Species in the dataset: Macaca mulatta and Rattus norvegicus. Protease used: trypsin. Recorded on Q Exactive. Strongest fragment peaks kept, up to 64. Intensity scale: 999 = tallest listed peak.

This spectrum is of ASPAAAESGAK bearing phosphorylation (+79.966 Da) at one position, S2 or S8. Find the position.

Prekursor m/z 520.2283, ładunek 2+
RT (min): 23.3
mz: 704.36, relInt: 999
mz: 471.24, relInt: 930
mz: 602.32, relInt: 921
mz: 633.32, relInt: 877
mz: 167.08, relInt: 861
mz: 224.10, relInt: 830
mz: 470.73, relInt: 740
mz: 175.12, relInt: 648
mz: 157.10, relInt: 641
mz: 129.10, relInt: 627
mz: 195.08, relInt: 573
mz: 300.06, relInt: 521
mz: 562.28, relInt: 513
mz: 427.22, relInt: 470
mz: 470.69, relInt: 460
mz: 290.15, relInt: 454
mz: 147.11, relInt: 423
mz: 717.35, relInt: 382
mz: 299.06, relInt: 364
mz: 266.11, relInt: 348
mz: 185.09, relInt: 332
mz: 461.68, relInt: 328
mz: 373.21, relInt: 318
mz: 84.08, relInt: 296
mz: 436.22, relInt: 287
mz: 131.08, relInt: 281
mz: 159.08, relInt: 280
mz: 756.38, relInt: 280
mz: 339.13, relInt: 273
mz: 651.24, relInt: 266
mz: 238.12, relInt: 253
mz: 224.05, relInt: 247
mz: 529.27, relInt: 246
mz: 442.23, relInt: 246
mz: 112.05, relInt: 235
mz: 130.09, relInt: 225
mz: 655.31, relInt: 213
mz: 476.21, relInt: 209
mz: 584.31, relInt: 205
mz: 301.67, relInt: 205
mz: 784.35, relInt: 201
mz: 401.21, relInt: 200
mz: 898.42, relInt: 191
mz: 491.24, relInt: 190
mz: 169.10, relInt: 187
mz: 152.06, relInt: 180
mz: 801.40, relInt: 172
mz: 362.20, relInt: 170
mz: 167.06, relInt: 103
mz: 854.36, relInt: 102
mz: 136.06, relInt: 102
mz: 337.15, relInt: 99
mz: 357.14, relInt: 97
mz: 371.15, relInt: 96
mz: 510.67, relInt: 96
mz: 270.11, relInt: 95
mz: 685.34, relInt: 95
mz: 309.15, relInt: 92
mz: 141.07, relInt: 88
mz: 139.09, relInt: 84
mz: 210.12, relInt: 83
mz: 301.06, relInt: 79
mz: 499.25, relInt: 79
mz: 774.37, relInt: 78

Placement on S2 fits y6 at 562.28, y7 at 633.32 and y8 at 704.36; placement on S8 does not. S2 is the modified position, so the peptide reads AS[+79.9663]PAAAESGAK.

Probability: 0.99
Annotated peaks: 84.08 (imm. K-NH3), 129.10 (y1-H2O), 130.09 (y1-NH3), 141.07 (b2-H3PO4), 147.11 (y1), 238.12 (b3-H3PO4), 309.15 (b4-H3PO4), 362.20 (y4), 401.21 (y9 2+), 471.24 (precursor-H3PO4 2+), 491.24 (y5), 562.28 (y6), 633.32 (y7), 704.36 (y8), 801.40 (y9)